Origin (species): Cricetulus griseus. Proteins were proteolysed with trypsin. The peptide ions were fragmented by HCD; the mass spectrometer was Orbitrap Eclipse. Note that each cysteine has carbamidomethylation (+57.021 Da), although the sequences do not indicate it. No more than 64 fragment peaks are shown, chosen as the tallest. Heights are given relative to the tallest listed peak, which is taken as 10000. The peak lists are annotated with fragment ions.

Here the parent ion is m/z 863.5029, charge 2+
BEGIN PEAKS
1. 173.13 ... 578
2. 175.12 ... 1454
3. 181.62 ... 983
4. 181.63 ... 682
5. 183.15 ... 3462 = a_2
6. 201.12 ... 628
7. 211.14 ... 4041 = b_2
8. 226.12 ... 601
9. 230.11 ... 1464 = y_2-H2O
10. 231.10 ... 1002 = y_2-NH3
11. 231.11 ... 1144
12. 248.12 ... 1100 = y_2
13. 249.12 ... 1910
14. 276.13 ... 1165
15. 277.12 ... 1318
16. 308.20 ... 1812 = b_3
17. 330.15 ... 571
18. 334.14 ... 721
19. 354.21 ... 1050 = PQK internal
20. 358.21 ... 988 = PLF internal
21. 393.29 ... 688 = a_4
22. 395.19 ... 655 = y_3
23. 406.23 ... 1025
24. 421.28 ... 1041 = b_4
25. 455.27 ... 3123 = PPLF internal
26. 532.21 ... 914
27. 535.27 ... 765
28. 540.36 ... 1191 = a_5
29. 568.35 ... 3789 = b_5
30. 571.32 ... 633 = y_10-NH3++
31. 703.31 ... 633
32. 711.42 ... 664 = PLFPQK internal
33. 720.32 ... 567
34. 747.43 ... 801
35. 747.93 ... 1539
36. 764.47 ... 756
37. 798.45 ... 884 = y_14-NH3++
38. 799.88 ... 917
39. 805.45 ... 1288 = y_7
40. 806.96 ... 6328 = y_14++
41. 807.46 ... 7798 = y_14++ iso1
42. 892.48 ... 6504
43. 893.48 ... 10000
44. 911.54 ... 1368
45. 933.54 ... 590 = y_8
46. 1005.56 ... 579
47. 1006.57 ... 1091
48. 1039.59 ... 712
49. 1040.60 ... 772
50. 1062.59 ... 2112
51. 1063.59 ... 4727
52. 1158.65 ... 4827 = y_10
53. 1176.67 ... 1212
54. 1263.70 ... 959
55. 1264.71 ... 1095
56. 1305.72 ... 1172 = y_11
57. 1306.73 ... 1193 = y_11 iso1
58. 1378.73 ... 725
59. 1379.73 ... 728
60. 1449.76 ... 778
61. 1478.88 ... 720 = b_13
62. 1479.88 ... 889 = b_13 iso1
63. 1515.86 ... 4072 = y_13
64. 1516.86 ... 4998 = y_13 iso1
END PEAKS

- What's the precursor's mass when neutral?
  1724.991 Da, from (m/z − 1.00728) × 2.

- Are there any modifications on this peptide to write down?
  No, none.

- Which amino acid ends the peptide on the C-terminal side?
  Threonine, written T.

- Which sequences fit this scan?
  IPPLFPQKPLSLFQT [0.99]